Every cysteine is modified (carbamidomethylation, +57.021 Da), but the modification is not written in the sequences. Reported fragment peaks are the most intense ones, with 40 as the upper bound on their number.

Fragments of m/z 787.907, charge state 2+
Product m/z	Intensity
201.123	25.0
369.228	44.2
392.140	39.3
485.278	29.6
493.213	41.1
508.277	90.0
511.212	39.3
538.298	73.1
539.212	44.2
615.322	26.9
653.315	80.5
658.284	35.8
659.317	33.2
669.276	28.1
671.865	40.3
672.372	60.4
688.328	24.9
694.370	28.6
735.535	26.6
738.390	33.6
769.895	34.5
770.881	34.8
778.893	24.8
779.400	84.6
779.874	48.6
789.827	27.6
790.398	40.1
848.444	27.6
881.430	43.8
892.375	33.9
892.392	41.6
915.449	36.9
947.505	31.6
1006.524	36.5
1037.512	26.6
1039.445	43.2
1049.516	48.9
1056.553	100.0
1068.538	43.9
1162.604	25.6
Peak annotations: 508.277 [y4], 694.370 [y6 +SV], 1037.512 [y9 +DID], 538.298 [b5], 653.315 [b6 +D], 881.430 [b8 +ID], 1049.516 [b10-18], 778.893 [p-18^2], 779.400 [p-17^2]
First choice: HSSLIDIDSVPTYK
How sure: 0.90
Modifications: none
Molecular formula: C70H111N17O24
Calculated monoisotopic mass: 1573.7988 Da
Share of listed intensity explained: 30%
Bond coverage: 4 of 13
From protein: RAS guanyl-releasing protein 2 (RASGRP2, Q7LDG7)
Residues the ladder does not order: H1-I5, I7-D8, S9-V10, P11-K14

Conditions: Taxon: Homo sapiens. Sample details: material: esophagogastric junction tissue. Protease: trypsin. The instrument in this experiment was autoflex.